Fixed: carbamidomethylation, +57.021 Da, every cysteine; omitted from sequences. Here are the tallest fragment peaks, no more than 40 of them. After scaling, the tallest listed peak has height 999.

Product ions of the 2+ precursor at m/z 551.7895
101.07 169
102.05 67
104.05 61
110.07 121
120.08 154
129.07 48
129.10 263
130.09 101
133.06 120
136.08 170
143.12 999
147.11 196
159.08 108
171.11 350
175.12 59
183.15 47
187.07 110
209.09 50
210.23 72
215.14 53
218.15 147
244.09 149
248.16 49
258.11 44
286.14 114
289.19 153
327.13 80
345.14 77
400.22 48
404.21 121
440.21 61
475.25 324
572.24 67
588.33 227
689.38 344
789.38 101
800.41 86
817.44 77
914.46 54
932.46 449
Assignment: AVDQTIADAAK
Probability: 0.99
Precursor mass error: -2.0 ppm; Backbone bonds with an ion: 9 of 10; Source protein: Universal stress protein A-like protein (LOC116304095, A0A6P8ITR2); Neutral mass: 1101.564 Da; Order not fixed by the main ion series: A1-V2
Peak annotations:
imm. Q 101.07
y1-H2O 129.10
y1-NH3 130.09
a2 143.12
y1 147.11
AD-CO internal 159.08
b2 171.11
AD internal 187.07
TI internal 215.14
y2 218.15
DQ internal 244.09
ADA internal 258.11
b3 286.14
y3 289.19
DQT-H2O internal 327.13
DQT internal 345.14
y8-H2O²⁺ 400.22
y4 404.21
y5 475.25
y6 588.33
y7 689.38
y8-NH3 800.41
y8 817.44
y9-H2O 914.46
y9 932.46

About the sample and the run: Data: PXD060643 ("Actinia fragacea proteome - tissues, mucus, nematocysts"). The biological material was derived from Actinia fragacea. Sample details: extract: SDT buffer protein extract, trypsin digest. Digestion of the proteins employed trypsin. Data were collected with HCD fragmentation on Q Exactive HF.